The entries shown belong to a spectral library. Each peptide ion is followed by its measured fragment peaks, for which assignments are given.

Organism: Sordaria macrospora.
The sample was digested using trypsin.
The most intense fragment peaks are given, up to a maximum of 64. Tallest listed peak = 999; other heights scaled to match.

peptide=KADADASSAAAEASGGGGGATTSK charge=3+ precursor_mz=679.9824
- peak(792.383, 999) = y10
- peak(879.414, 966) = y11
- peak(888.406, 962) = b10
- peak(735.365, 741) = y9
- peak(817.363, 545) = b9
- peak(959.443, 516) = b11
- peak(444.707, 361) = b10^2+
- peak(201.086, 332) = int. AE
- peak(678.339, 283) = y8
- peak(950.445, 268) = y12
- peak(480.226, 246) = b11^2+
- peak(196.501, 225)
- peak(400.181, 190) = b9-18^2+
- peak(301.794, 175)
- peak(436.240, 141) = y4
- peak(1088.480, 138) = b12
- peak(147.113, 138) = y1
- peak(621.318, 132) = y7
- peak(272.125, 130) = int. AAE
- peak(1614.837, 123)
- peak(932.431, 119) = y12-18
- peak(596.302, 115)
- peak(728.312, 107) = b8-18
- peak(861.407, 98) = y11-18
- peak(793.376, 98)
- peak(355.658, 96)
- peak(335.194, 83) = y3
- peak(723.383, 74)
- peak(409.191, 73) = b9^2+
- peak(245.076, 72)
- peak(433.240, 71)
- peak(699.307, 66)
- peak(507.278, 65) = y5
- peak(564.297, 64) = y6
- peak(143.080, 62) = int. AA
- peak(191.429, 62)
- peak(481.205, 59)
- peak(234.144, 55) = y2
- peak(201.829, 53)
- peak(173.091, 47) = int. AT
- peak(179.809, 47)
Confidence: almost certain

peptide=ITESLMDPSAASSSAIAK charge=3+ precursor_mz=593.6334
- peak(663.368, 999) = y7
- peak(734.406, 932) = y8
- peak(699.405, 770)
- peak(805.444, 523) = y9
- peak(846.473, 500)
- peak(790.367, 412) = b7
- peak(892.470, 379) = y10
- peak(418.229, 360)
- peak(989.523, 359) = y11
- peak(576.333, 331) = y6
- peak(187.144, 315) = a2
- peak(215.139, 266) = b2
- peak(971.517, 249) = y11-18
- peak(218.150, 230) = y2
- peak(413.202, 222) = b4-18
- peak(495.266, 201) = y11^2+
- peak(167.081, 192) = int. PS-18
- peak(956.440, 185) = b9-18
- peak(772.356, 167) = b7-18
- peak(201.123, 163) = y2-17
- peak(197.128, 161) = b2-18
- peak(129.102, 161) = y1-18
- peak(300.119, 157) = int. DPS
- peak(282.109, 155) = int. DPS-18
- peak(323.172, 154)
- peak(185.092, 154) = int. PS
- peak(489.295, 148) = y5
- peak(312.155, 146) = int. ESL-18
- peak(431.215, 140) = b4
- peak(1032.574, 140)
- peak(173.129, 140)
- peak(326.171, 136) = b3-18
- peak(147.113, 135) = y1
- peak(242.113, 126)
- peak(295.176, 126)
- peak(224.103, 126)
- peak(238.118, 125)
- peak(1104.538, 124) = y12
- peak(675.336, 120) = b6
- peak(526.295, 118)
- peak(283.237, 118)
- peak(902.461, 117)
- peak(331.233, 115) = y3
- peak(657.321, 114) = b6-18
- peak(470.240, 111)
- peak(544.294, 110) = b5
- peak(313.187, 110)
- peak(231.097, 104) = int. TE
- peak(247.074, 101) = int. MD
- peak(155.082, 99)
- peak(1016.511, 96)
- peak(143.118, 96)
- peak(447.187, 94) = int. SLMD
- peak(318.129, 91) = int. TES
- peak(157.096, 89) = int. PS-28
- peak(127.086, 87)
- peak(677.276, 85)
- peak(562.259, 84)
- peak(1086.534, 84) = y12-18
- peak(330.165, 83) = int. ESL
- peak(508.279, 82)
- peak(402.272, 82) = y4
- peak(945.544, 81)
- peak(716.389, 80) = y8-18
Confidence: almost certain

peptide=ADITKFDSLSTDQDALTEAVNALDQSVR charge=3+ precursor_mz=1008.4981
- peak(902.469, 999) = y8
- peak(1302.667, 659) = y12
- peak(1072.574, 582) = y10
- peak(1001.537, 575) = y9
- peak(1201.616, 411) = y11
- peak(717.389, 315) = y6
- peak(604.305, 288) = y5
- peak(991.512, 271) = b9
- peak(489.278, 265) = y4
- peak(788.427, 251) = y7
- peak(791.396, 117) = b7
- peak(401.203, 107) = b4
- peak(1608.714, 105)
- peak(1415.755, 101) = y13
- peak(885.445, 98) = y8-17
- peak(361.219, 88) = y3
- peak(1078.538, 79) = b10
- peak(230.150, 78) = int. TK
- peak(878.419, 75) = b8
- peak(1285.628, 71) = y12-17
- peak(1422.656, 70)
- peak(676.369, 69) = b6
- peak(973.488, 65) = y18^2+
- peak(274.187, 61) = y2
- peak(692.357, 60)
- peak(302.135, 58) = int. TEA
- peak(1184.608, 58)
- peak(244.093, 56) = int. DQ
- peak(1012.490, 56)
- peak(547.197, 55)
- peak(1294.597, 51)
- peak(1721.791, 48)
- peak(231.097, 48) = int. TE
- peak(359.119, 46) = int. DQD
- peak(383.192, 41) = b4-18
- peak(1537.669, 40)
- peak(1601.794, 38) = y15
- peak(472.251, 37) = y4-17
- peak(591.312, 37)
- peak(300.155, 35) = b3
- peak(984.508, 33) = y9-17
- peak(1486.732, 33)
- peak(796.358, 32) = b15-17^2+
- peak(913.431, 30)
- peak(1055.549, 29) = y10-17
- peak(215.139, 28) = int. IT
- peak(731.313, 25)
- peak(1304.655, 22)
- peak(618.232, 21)
- peak(860.419, 21) = b8-18
- peak(460.169, 20) = int. TDQD
- peak(805.366, 19)
- peak(1399.716, 18)
- peak(1208.534, 18)
- peak(1204.619, 17)
- peak(1510.761, 17)
- peak(1487.779, 17)
- peak(1060.536, 17) = b10-18
- peak(769.859, 17)
- peak(529.298, 17) = b5
- peak(1397.722, 17) = y13-18
- peak(985.493, 16)
- peak(1180.602, 16)
- peak(600.221, 16)
Confidence: almost certain

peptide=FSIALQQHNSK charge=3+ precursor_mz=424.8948
- peak(120.081, 999) = immonium F
- peak(925.484, 474) = b8
- peak(173.129, 289) = int. SI-28
- peak(207.113, 218) = a2
- peak(157.134, 163) = int. IA-28
- peak(741.364, 151) = y6
- peak(854.445, 149) = y7
- peak(201.124, 120) = int. SI
- peak(185.129, 116) = int. IA
- peak(485.246, 111) = y4
- peak(613.304, 101) = y5
- peak(235.108, 98) = b2
- peak(724.336, 93) = y6-17
- peak(272.161, 89) = int. SIA
- peak(162.091, 85)
- peak(427.728, 84) = y7^2+
- peak(1038.568, 78) = y9
- peak(348.189, 75) = b3
- peak(596.279, 72) = y5-17
- peak(723.354, 60) = y6-18
- peak(1125.598, 59) = y10
- peak(595.293, 48) = y5-18
- peak(301.801, 42)
- peak(362.671, 38) = y6-17^2+
- peak(101.069, 34)
- peak(257.197, 34)
- peak(147.113, 33) = y1
- peak(242.150, 33) = int. LQ
- peak(234.144, 31) = y2
- peak(706.328, 30)
- peak(908.459, 29) = b8-17
- peak(362.180, 26) = y6-18^2+
- peak(103.054, 22)
- peak(330.183, 22) = b3-18
- peak(837.432, 21)
- peak(371.187, 21) = y6^2+
- peak(578.295, 20)
- peak(692.348, 16)
- peak(110.071, 16) = immonium H
- peak(252.110, 15) = int. HN
- peak(454.733, 15) = b8-17^2+
- peak(313.188, 15) = int. ALQ
- peak(136.076, 14)
- peak(707.315, 13)
- peak(130.087, 12) = y1-17
- peak(217.099, 12) = b2-18
- peak(468.221, 12) = y4-17
- peak(410.207, 12)
- peak(189.103, 11)
- peak(779.384, 11)
- peak(907.475, 11) = b8-18
Confidence: almost certain

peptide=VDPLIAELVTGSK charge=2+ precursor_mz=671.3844
- peak(917.529, 999) = y9
- peak(804.447, 895) = y8
- peak(211.144, 532) = int. PL
- peak(183.149, 467) = int. PL-28
- peak(564.338, 307) = y11^2+
- peak(733.408, 251) = y7
- peak(1030.614, 239) = y10
- peak(1127.668, 193) = y11
- peak(392.214, 173) = y4
- peak(324.229, 139) = int. PLI
- peak(604.366, 132) = y6
- peak(326.171, 128) = int. DPL
- peak(491.281, 116) = y5
- peak(312.155, 99) = b3
- peak(425.240, 91) = b4
- peak(215.103, 76) = b2
- peak(291.166, 67) = y3
- peak(187.108, 60) = a2
- peak(538.323, 56) = b5
- peak(169.097, 55)
- peak(314.170, 47) = int. IAE
- peak(395.264, 42) = int. PLIA
- peak(524.308, 38) = int. PLIAE
- peak(397.244, 38) = a4
- peak(786.429, 36) = y8-18
- peak(439.255, 35) = int. DPLI
- peak(637.396, 33) = int. PLIAEL
- peak(234.145, 32) = y2
- peak(715.405, 23) = y7-18
- peak(283.166, 22)
- peak(609.363, 20) = b6
- peak(199.181, 20)
- peak(129.103, 17) = y1-18
- peak(899.517, 16) = y9-18
- peak(147.113, 16) = y1
- peak(1242.677, 16)
- peak(526.326, 14)
- peak(427.255, 14) = int. LIAE
- peak(296.234, 14)
- peak(213.088, 12) = int. DP
- peak(413.238, 12) = int. AELV
- peak(374.203, 12) = y4-18
- peak(736.461, 10)
Confidence: almost certain